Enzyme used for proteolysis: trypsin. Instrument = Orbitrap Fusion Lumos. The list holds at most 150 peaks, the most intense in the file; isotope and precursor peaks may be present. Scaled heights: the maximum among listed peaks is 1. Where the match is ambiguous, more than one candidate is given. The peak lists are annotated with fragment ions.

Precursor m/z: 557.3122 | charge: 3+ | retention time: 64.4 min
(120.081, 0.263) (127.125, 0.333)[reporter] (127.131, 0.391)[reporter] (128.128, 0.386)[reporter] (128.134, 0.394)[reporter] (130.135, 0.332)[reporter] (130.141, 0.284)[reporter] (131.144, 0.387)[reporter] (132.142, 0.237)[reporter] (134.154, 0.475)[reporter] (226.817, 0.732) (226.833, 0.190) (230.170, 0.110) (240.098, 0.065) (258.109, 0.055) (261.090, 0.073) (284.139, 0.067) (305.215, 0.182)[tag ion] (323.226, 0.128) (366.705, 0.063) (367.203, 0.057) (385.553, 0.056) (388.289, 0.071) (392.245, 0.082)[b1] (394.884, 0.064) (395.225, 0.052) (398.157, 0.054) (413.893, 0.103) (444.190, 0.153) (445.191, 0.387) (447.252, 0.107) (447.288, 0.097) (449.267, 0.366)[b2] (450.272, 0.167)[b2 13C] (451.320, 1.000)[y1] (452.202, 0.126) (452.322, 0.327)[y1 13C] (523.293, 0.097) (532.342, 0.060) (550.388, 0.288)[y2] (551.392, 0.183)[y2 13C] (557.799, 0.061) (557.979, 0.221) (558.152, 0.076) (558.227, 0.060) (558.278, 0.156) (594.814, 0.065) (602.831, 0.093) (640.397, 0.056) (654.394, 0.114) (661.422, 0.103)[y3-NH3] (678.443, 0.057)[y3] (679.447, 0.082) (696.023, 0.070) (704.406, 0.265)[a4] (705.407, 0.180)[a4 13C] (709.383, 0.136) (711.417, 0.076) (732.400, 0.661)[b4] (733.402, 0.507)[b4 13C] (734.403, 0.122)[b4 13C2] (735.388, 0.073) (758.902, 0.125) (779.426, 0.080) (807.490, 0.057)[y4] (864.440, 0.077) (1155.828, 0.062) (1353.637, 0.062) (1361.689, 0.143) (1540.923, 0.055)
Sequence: (+304.21)-SGPWMEQVK(+304.21)
Match confidence: 99%
Alternatives: nothing close
Mods: a TMTpro tag on the N-terminus and a TMTpro tag on K9; Chemical formula: C63[13C]14H122N14[15N]4O20S; Precursor error: -0.4 ppm; Intensity explained: 60%; Cleavages seen: 7 of 8; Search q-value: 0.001; Observed mass: 1668.915 Da